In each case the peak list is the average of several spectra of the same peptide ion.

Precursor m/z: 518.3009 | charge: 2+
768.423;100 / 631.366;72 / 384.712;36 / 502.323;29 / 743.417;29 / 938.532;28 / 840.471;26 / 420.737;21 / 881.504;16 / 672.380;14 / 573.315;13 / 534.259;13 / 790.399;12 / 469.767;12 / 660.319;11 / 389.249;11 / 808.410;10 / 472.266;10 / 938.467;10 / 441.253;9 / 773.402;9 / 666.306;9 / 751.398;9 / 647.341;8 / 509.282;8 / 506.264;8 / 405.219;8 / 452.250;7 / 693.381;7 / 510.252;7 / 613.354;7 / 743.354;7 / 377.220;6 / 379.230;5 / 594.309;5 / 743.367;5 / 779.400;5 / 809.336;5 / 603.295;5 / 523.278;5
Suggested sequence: PGIHELLTR (almost certain)
Modifications: none
Elemental formula: C46H78N14O13
Calculated mass: 1034.5873 Da
Intensity explained: 62%
Assignments:
a4 377.220
y6++ 384.712
y3 389.249
b4 405.219
y7++ 441.253
y8++ 469.767
y4 502.323
a5 506.264
parent-H2O++ 509.282
b5 534.259
y5-H2O 613.354
y5 631.366
b6 647.341
y6-NH3 751.398
y6 768.423
y7 881.504
y8 938.532

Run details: The sample originates from Zea mays. Fragmentation = CID.